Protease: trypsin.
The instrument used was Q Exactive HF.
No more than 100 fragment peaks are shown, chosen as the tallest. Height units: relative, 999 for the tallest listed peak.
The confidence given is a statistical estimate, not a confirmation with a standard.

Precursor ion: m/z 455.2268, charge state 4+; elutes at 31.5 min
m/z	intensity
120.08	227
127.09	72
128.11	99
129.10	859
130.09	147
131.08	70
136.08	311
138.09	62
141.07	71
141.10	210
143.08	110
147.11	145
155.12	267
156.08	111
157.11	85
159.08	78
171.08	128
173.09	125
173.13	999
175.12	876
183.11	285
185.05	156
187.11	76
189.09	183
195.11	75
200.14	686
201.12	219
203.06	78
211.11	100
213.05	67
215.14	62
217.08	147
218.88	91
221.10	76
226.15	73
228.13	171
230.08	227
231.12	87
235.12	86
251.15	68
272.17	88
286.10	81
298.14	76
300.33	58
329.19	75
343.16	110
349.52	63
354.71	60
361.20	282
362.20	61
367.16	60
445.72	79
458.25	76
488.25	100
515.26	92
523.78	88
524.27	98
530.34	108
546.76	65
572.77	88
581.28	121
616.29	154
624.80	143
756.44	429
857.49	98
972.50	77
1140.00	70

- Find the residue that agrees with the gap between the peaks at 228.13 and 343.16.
  The two peaks differ by 115.03; this matches aspartate (D), residue mass 115.03.

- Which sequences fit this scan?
  1) NLDNLSDAGSERASGRR (secure)

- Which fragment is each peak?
  - y1, 175.12
- a2, 200.14
- b2, 228.13
- y12-NH3++, 616.29
- y3+++, 130.09
- y12++, 624.80
- y11++, 581.28
- b3, 343.16
- y9++, 488.25
- b2-NH3, 211.11
- y10++ M+1, 524.27
- y10-NH3++, 515.26
- y10++, 523.78
- y11-NH3++, 572.77
- y1-H2O, 157.11
- y4-NH3, 458.25
- y10+++, 349.52

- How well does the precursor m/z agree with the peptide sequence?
  theoretical_mz=455.2267; error=+0.3 ppm.

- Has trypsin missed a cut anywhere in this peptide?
  2 left uncut: after R12 and R16.

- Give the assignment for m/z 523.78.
  Ion: y10++. m/z: 523.78. Corresponds to the last 10 residues (AGSERASGRR), charge 2+.

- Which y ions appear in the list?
  y1, y3, y9, y10, y11 and y12.